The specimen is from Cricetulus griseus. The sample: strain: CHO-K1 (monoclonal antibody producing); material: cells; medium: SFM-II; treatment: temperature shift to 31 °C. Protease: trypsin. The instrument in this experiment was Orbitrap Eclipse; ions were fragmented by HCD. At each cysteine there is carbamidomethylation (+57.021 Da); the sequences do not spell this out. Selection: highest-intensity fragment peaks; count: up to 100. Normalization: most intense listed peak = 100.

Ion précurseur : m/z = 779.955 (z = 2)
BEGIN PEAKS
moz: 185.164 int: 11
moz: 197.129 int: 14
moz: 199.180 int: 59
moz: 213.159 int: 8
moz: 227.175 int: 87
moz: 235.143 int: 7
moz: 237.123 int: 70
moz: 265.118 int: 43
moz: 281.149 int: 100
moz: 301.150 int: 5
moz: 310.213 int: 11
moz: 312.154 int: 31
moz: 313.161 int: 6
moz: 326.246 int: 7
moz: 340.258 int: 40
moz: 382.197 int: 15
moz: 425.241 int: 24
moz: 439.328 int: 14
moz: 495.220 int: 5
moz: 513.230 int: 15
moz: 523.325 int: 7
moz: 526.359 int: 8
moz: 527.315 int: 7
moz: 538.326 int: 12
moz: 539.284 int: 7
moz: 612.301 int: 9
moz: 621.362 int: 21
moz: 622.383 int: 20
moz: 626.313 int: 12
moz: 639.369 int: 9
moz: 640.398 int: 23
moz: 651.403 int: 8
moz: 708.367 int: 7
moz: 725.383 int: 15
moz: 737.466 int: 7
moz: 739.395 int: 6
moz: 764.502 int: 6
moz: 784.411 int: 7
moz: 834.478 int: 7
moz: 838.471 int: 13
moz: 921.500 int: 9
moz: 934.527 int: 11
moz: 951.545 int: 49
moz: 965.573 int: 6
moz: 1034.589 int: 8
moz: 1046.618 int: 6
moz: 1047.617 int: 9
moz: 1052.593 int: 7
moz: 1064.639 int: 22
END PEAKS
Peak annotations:
internal IV-CO: 185.164
internal PV: 197.129
a2: 199.180
internal IV: 213.159
b2: 227.175
internal TY-CO: 237.123
internal TY: 265.118
y2: 281.149
internal VSN: 301.150
internal PVD: 312.154
b3: 340.258
y3: 382.197
internal PVDI: 425.241
b4: 439.328
b5: 526.359
internal PVDIL: 538.326
b6-H2O: 622.383
internal PVDILT: 639.369
b6: 640.398
b9-NH3: 934.527
b9: 951.545
b10-H2O: 1046.618
b10-NH3: 1047.617
b10: 1064.639
Match: LLIVSNPVDILTYV
Confidence: 0.70
Lower-ranked matches: ILIVSNPVDILTYV, 0.25; IIIVSNPVDILTYV, 0.05
I/L variants: identical fragment masses.
Neutral mass: 1557.895 Da